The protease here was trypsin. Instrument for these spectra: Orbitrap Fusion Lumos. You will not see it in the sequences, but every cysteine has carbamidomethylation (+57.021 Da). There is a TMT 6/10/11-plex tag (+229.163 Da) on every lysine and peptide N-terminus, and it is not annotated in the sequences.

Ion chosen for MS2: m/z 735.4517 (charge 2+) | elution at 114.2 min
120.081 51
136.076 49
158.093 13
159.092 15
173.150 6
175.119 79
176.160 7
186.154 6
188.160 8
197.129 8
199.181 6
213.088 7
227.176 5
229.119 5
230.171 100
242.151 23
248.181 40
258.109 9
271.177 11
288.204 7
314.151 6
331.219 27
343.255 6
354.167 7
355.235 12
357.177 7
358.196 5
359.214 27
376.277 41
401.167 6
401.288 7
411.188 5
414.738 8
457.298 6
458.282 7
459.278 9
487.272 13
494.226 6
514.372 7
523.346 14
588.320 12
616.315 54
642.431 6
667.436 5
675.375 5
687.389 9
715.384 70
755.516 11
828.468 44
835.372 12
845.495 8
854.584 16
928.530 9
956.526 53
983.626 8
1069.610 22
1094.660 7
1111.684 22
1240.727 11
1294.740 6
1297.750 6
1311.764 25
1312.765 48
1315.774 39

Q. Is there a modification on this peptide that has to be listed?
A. No, nothing to report.

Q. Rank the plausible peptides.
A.
1) EQEVLQLLIR (99%)

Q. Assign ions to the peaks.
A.
158.093,y1-NH3+
175.119,y1+
199.181,internal LL-CO
227.176,internal LL
229.119,internal EV
230.171,intact tag
242.151,internal LQ
258.109,internal QE
271.177,y2-NH3+
288.204,y2+
331.219,a1+
355.235,internal LQL
357.177,internal QEV
359.214,b1+
401.288,y3+
459.278,a2+
487.272,b2+
514.372,y4+
588.320,a3+
616.315,b3+
642.431,y5+
687.389,a4+
715.384,b4+
755.516,y6+
828.468,b5+
854.584,y7+
928.530,a6+
956.526,b6+
983.626,y8+
1069.610,b7+
1094.660,y9-NH3+
1111.684,y9+

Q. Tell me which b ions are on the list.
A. b1, b2, b3, b4, b5, b6 and b7.